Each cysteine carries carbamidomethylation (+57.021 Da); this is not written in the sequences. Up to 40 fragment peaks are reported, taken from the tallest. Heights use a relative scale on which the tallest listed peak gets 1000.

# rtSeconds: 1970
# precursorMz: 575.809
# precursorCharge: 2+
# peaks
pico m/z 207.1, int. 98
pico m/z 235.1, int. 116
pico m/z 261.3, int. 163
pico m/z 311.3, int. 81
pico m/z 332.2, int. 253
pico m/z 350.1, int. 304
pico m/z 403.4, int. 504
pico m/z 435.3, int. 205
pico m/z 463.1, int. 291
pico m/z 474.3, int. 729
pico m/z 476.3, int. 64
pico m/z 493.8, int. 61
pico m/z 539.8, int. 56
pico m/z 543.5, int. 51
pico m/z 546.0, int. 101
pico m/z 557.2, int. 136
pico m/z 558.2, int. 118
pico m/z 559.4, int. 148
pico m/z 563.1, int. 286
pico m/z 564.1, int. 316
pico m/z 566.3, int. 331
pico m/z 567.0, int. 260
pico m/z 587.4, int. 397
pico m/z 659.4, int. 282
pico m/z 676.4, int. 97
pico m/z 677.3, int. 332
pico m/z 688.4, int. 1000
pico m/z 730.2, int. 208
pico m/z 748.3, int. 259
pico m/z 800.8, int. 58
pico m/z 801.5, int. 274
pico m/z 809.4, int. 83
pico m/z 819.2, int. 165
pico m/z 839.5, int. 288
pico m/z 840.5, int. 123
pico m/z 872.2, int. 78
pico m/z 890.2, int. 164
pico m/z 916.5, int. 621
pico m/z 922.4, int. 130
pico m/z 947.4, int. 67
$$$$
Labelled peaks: 207.1 a2; 235.1 b2; 261.3 y3; 332.2 y4; 350.1 b3; 403.4 y5; 435.3 a4; 463.1 b4; 474.3 y6; 564.1 b5; 567.0 p-H2O++; 587.4 y7; 659.4 b6-H2O; 677.3 b6; 688.4 y8; 748.3 b7; 801.5 y9; 819.2 b8; 872.2 b9-H2O; 916.5 y10; 947.4 b10
Matches:
1) AYDITIAAAGGK (0.99)
Modifications: none; Theoretical neutral mass: 1149.6030 Da; Matched intensity: 72%

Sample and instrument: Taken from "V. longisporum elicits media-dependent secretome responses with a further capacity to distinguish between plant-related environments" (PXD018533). The sample was taken from Verticillium longisporum. Sample details: strain: Vl43; material: culture supernatant (exoproteome); medium: simulated xylem medium; time: 4 days in test medium after 4 days pre-culture. The proteins had been digested by trypsin. MS/MS on LTQ Orbitrap Velos, fragmentation by CID. Fragment m/z values are accurate only to about 0.5.